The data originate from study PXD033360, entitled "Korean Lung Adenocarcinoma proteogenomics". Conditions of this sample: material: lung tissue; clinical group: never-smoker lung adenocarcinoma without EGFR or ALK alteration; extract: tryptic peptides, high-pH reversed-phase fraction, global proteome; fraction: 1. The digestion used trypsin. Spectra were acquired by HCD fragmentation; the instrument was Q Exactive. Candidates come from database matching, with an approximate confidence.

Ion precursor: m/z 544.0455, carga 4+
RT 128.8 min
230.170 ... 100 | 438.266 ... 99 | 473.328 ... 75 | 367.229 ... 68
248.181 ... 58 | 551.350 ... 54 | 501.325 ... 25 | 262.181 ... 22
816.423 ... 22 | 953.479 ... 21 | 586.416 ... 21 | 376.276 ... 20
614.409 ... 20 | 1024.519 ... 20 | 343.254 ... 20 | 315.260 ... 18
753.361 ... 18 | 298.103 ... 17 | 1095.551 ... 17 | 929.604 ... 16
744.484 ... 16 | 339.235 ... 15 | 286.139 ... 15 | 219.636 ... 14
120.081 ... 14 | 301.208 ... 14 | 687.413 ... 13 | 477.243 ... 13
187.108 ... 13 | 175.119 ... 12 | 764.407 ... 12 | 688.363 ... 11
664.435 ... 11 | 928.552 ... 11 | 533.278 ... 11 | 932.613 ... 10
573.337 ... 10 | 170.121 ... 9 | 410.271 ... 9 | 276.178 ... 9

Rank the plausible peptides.
* (+229.16)-HALLEADVAAHQDRIDGI (99%)

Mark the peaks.
  573.34 y5
  688.36 y6
  816.42 y7
  953.48 y8
  477.24 y8²⁺
  1024.52 y9
  1095.55 y10
  367.23 b1
  438.27 b2
  219.64 b2²⁺
  551.35 b3
  276.18 b3²⁺
  664.44 b4
  286.14 y3-H2O
  339.24 a1
  410.27 a2
  230.17 cleaved tag

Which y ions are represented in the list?
y5, y6, y7, y8, y9 and y10.

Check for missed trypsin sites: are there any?
Yes; the enzyme missed 1, after R14.